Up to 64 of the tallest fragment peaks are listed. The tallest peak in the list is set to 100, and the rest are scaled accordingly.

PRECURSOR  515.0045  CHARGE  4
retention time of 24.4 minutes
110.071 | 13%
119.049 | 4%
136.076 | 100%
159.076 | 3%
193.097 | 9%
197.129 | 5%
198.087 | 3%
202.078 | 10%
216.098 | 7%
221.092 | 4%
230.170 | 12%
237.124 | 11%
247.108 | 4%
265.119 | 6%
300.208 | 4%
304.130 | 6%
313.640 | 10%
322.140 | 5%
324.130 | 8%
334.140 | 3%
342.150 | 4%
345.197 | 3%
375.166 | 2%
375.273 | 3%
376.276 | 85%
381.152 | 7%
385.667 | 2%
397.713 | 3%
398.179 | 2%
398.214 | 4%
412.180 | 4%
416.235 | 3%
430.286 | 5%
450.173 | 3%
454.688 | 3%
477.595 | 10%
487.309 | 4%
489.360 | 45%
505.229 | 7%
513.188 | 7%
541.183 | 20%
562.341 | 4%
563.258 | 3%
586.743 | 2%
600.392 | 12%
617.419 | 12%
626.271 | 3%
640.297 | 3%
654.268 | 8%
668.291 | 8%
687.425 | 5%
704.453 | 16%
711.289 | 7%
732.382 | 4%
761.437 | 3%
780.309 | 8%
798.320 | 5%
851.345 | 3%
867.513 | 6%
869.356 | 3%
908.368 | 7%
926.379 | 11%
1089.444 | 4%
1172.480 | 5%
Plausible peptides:
  DAHGC(+57.02)IGSAGYTYSQIK(+229.16), confident
PTMs: carbamidomethylation on C5 and a TMT 6/10/11-plex tag on K17; Chemical formula: C86[13C]4H138N23[15N]O29S; Calculated mass: 2055.9887 Da; Share of listed intensity explained: 80%; Bonds covered: 14 of 16; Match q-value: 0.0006; Residues whose order the peaks leave open: D1-H3
Annotation: 110.071 [imm(H)]; 136.076 [imm(Y)]; 159.076 [a2]; 193.097 [GY-CO internal]; 198.087 [SQ-H2O internal]; 216.098 [SQ internal]; 221.092 [GY internal]; 230.170 [cleaved tag]; 237.124 [YT-CO internal]; 247.108 [YT-H2O internal]; 265.119 [YT internal]; 304.130 [GYT-H2O internal]; 322.140 [GYT internal]; 324.130 [b3]; 376.276 [y1]; 381.152 [b4]; 454.688 [b10-H2O^2+]; 489.360 [y2]; 513.188 [a5]; 541.183 [b5]; 586.743 [b12-H2O^2+]; 600.392 [y3-NH3]; 617.419 [y3]; 626.271 [a6]; 654.268 [b6]; 687.425 [y4-NH3]; 704.453 [y4]; 711.289 [b7]; 780.309 [b8-H2O]; 798.320 [b8]; 851.345 [b9-H2O]; 867.513 [y5]; 869.356 [b9]; 908.368 [b10-H2O]; 926.379 [b10]; 1089.444 [b11]; 1172.480 [b12-H2O]

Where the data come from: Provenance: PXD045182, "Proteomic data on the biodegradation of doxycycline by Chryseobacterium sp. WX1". Species sampled: Chryseobacterium sp. P567. The proteins were cleaved with trypsin. How were the spectra acquired? On Orbitrap Exploris 480, using HCD.